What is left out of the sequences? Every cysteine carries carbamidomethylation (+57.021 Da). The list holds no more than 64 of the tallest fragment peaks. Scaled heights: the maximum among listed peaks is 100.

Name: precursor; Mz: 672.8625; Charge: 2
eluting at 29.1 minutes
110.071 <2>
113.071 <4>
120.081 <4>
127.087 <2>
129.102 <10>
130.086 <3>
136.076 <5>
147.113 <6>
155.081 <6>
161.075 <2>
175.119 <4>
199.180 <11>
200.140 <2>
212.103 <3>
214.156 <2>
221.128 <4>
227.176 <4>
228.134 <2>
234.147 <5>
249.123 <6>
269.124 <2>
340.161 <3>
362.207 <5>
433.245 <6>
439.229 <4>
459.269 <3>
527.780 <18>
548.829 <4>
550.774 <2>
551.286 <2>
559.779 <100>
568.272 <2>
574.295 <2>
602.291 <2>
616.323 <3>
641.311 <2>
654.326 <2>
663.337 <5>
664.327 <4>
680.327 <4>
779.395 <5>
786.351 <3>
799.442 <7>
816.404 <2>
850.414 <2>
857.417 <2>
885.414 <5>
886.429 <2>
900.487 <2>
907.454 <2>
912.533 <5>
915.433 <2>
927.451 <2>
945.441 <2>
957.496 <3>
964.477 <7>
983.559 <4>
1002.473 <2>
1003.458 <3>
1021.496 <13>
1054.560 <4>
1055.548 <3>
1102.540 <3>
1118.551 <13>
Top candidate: LLPGGGAVEM(+15.99)AVSK, 99%
PTMs: oxidation on M10
Elemental formula: C58H101N15O19S
Theoretical neutral mass: 1343.7119 Da
Mass error: -1.1 ppm
Intensity explained: 66%
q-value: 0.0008
Neutral mass: 1343.710 Da
Peptide ends: one end was not made by the enzyme
Ions assigned: 147.11 [y1], 234.15 [y2], 551.29 [y5], 680.33 [y6], 779.40 [y7], 907.45 [y9], 964.48 [y10], 1021.50 [y11], 1118.55 [y12], 559.78 [y12 2+], 616.32 [y13 2+], 227.18 [b2], 129.10 [y1-H2O], 130.09 [y1-NH3], 957.50 [y11-CH4SO], 527.78 [y12-CH4SO 2+], 550.77 [y12-H2O 2+], 199.18 [a2], 127.09 [int. PG-CO], 155.08 [int. PG], 212.10 [int. PGG], 228.13 [int. GAV], 269.12 [int. PGGG], 340.16 [int. PGGGA], 439.23 [int. PGGGAV]

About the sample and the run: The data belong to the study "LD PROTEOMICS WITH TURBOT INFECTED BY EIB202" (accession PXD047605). Taxon: Scophthalmus maximus. Recorded for this sample: material: liver lipid droplets; time: 48 hours post-injection; treatment: PBS injection (control). Enzyme: trypsin. Recorded with HCD fragmentation (instrument: Q Exactive HF).